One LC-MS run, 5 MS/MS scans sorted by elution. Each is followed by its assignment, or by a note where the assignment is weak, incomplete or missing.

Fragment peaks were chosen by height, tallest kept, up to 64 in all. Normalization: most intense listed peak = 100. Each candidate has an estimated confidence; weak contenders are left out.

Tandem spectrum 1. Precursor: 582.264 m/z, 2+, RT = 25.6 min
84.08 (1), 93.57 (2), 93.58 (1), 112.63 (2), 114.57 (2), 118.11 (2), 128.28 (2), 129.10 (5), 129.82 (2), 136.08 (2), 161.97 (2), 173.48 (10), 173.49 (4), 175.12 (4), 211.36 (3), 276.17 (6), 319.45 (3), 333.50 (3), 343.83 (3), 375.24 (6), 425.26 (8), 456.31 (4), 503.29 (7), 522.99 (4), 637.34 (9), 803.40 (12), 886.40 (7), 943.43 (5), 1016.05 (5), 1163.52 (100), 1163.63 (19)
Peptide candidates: unidentified

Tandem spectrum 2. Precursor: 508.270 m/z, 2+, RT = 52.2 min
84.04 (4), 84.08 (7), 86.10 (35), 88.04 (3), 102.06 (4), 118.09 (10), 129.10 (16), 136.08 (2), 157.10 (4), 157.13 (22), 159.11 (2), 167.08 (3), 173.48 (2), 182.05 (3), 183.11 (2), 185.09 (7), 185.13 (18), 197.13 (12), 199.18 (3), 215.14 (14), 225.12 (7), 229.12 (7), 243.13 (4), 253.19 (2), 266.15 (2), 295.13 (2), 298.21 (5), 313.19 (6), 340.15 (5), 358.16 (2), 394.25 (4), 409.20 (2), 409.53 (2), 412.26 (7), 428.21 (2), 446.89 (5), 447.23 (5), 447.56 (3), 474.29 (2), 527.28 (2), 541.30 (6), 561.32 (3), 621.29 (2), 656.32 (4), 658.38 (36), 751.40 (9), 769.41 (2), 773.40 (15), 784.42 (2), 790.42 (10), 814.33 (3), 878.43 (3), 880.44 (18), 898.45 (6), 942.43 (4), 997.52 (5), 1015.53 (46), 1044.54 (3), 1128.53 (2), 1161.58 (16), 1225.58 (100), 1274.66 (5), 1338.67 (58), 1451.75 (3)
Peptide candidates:
1. ELDPSKVEV (high, 98%)
Ion assignments: prec+ (1015.53); y6+ (658.38); L/I immonium (86.10); b8-H2O+ (880.44); y7+ (773.40); a2+ (215.14); y1+ (118.09); b7-H2O+ (751.40); b2-H2O+ (225.12); int PSKV (412.26); K-NH3 immonium (84.08); y2-H2O+ (229.12); int PSK (313.19); b8+ (898.45); int PSKVE (541.30); b3-H2O+ (340.15); a1+ (102.06); E-H2O immonium (84.04); b2+ (243.13); y5+ (561.32); D immonium (88.04); y4+ (474.29); b7+ (769.41); b3+ (358.16); int DPSK (428.21)

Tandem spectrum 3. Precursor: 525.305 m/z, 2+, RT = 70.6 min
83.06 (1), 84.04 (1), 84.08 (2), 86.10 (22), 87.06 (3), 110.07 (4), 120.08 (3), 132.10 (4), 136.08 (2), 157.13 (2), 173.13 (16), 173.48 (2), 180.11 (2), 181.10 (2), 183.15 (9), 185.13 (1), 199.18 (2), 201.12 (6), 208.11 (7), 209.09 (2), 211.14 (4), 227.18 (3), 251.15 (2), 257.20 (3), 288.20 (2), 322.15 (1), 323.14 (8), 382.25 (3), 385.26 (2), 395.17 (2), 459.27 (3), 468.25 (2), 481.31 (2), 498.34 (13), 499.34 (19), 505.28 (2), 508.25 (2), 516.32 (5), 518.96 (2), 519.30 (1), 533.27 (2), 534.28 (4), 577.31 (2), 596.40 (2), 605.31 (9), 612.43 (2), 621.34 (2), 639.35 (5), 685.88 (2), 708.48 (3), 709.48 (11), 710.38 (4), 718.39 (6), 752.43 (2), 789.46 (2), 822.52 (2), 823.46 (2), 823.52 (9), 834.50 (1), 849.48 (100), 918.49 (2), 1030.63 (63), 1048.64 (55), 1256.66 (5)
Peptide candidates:
1. SLPIEQHLL (fairly high, 95%)
Ion assignments: y7+ (849.48); L/I immonium (86.10); a2+ (173.13); int PIEQH (605.31); b2+ (201.12); int PIEQHL (718.39); y5+ (639.35); H immonium (110.07); y1+ (132.10); y2-H2O+ (227.18); y3+ (382.25); y6+ (752.43); int EQH (395.17); int IEQH (508.25); y5-H2O+ (621.34); int PIEQ (468.25); E-H2O immonium (84.04)

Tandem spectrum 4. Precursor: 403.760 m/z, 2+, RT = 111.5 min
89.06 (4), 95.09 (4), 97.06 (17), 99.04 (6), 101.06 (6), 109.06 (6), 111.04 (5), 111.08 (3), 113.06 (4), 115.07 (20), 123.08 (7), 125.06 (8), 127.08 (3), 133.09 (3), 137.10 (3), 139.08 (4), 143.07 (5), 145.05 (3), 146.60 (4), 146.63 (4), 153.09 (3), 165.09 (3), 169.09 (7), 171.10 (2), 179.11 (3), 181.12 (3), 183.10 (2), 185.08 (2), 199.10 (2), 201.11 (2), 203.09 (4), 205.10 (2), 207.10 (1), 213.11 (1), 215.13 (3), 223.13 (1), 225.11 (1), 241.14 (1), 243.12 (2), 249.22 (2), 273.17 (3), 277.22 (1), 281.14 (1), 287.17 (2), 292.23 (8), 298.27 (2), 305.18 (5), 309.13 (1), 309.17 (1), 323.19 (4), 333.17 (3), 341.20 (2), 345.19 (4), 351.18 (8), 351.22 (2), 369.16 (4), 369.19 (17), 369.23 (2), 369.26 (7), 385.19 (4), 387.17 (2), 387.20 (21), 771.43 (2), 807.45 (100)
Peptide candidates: no peptide assigned

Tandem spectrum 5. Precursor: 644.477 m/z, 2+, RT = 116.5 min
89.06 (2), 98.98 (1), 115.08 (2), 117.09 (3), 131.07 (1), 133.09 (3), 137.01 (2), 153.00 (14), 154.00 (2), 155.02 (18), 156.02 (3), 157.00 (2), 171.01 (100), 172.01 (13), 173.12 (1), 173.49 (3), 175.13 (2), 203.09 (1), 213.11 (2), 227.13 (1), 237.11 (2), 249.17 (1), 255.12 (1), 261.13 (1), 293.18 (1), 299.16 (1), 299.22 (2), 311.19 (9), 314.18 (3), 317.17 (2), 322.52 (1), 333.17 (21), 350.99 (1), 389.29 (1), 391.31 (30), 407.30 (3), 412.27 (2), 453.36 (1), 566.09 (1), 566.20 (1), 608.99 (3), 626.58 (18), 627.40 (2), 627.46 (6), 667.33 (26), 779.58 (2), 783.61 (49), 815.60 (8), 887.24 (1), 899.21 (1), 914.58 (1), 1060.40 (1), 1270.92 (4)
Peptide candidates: none found

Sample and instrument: The sample was taken from Homo sapiens. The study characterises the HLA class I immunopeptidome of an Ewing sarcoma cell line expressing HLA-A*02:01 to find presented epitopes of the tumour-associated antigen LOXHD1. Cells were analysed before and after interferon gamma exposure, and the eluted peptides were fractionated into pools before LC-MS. Sample details: run type: fraction series; strain: SK-N-MC expressing HLA-A*02:01; material: cells; health: Ewing sarcoma; treatment: untreated; extract: HLA class I peptides (bb7.2 immunoprecipitation); fraction: 6. Measurement was carried out with no protease digestion. Instrument of acquisition: Orbitrap Fusion.